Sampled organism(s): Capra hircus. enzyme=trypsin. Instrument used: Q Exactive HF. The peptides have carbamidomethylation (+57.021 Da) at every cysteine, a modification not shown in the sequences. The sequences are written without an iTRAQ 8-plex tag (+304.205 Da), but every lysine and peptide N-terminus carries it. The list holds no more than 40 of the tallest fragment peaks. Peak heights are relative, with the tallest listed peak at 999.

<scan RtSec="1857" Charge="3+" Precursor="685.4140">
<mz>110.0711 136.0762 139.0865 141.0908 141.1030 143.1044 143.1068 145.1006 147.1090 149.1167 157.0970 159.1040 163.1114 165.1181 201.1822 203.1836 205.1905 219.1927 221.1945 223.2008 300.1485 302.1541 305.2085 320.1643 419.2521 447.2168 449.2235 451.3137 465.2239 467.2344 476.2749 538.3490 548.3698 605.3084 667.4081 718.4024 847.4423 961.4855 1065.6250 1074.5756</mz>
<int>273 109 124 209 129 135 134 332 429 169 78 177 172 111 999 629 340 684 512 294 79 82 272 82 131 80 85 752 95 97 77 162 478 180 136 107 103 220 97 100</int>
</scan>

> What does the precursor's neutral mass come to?
2053.220 Da = 3 × (m/z − 1.00728).

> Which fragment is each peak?
451.3137 is y1, 548.3698 is y2, 419.2521 is b1, 476.2749 is b2, 605.3084 is b3, 718.4024 is b4, 847.4423 is b5, 961.4855 is b6, 1074.5756 is b7, 305.2085 is intact tag

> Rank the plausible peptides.
NGELENIKPK (confidence 0.99)